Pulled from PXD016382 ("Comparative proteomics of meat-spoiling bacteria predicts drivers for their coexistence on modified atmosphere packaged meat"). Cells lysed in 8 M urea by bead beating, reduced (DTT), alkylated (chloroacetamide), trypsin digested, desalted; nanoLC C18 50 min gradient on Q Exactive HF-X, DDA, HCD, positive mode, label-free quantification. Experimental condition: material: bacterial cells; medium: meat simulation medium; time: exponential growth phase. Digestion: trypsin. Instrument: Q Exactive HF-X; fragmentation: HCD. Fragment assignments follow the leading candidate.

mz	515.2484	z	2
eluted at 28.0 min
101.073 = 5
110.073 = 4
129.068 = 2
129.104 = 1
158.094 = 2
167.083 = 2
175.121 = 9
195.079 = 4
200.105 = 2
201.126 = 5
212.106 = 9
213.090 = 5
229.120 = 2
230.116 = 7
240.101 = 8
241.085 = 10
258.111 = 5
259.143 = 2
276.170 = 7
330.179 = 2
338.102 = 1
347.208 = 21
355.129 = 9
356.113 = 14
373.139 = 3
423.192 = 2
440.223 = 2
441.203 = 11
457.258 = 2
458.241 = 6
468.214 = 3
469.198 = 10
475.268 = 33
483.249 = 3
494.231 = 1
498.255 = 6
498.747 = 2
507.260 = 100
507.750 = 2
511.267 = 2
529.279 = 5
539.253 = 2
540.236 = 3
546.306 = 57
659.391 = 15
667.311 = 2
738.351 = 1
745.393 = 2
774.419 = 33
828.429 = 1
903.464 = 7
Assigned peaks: immonium H = 110.07 | y1-NH3 = 158.09 | y1 = 175.12 | y4-NH3++ = 229.12 | y7 = 745.39
Leading candidate: HM[Oxidation]GVDDALR (probable)
Modified residues: oxidation on M2
Formula: C41H68N14O15S
Mass error: +11.0 ppm
Matched intensity: 4%
Measured neutral mass: 1028.482 Da
Order not shown by the fragments: H1-M2, G3-L8